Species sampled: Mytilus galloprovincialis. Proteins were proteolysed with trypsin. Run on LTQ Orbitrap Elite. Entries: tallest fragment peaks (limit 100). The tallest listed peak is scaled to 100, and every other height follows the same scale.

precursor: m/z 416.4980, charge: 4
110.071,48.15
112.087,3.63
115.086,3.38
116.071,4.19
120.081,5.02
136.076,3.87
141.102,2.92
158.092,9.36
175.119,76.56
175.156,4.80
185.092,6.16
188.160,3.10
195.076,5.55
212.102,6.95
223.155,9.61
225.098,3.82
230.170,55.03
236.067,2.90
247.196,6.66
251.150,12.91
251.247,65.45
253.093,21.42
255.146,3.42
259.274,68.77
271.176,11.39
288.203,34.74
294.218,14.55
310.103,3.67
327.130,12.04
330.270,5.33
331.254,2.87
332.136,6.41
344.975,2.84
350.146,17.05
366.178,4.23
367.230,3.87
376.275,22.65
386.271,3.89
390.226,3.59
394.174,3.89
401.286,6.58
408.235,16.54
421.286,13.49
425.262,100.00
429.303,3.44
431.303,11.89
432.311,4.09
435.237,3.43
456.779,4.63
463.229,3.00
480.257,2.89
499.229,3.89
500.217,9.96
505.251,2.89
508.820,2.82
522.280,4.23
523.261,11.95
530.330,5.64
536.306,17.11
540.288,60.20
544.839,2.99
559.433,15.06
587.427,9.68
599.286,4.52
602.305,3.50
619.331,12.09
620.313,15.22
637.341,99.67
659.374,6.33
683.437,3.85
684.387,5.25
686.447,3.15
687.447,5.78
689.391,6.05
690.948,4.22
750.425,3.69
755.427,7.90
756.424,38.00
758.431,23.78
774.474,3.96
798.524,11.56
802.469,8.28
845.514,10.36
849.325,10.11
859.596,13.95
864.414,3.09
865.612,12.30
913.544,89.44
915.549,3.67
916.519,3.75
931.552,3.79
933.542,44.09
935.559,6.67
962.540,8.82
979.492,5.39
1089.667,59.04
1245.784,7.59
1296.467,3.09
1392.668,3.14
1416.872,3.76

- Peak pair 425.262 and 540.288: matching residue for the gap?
  Taking the difference yields 115.026, in agreement with aspartate (D), residue mass 115.027.

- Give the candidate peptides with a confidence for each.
  (+229.16)-K(+229.16)PNDLPDHLR
Estimated confidence: near certain, 99%

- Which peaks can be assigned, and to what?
  110.071: immonium H | 112.087: immonium R-NH3 | 158.092: y1-NH3 | 175.119: y1 | 212.102: internal-PN | 223.155: internal-HL-CO | 225.098: internal-DH-CO | 230.170: tag ion | 251.150: internal-HL | 253.093: internal-DH | 271.176: y2-NH3 | 288.203: y2 | 294.218: b1++ | 327.130: internal-PND | 350.146: internal-PDH | 366.178: internal-DHL | 408.235: y3-NH3 | 425.262: y3 | 463.229: internal-LPDH | 522.280: y4-H2O | 523.261: y4-NH3 | 540.288: y4 | 559.433: a1 | 587.427: b1 | 619.331: y5-H2O | 620.313: y5-NH3 | 637.341: y5 | 750.425: y6 | 798.524: b3 | 913.544: b4 | 979.492: y8

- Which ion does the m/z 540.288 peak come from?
  What appears at m/z 540.288 is y4, namely the last 4 residues (DHLR), charge 1+.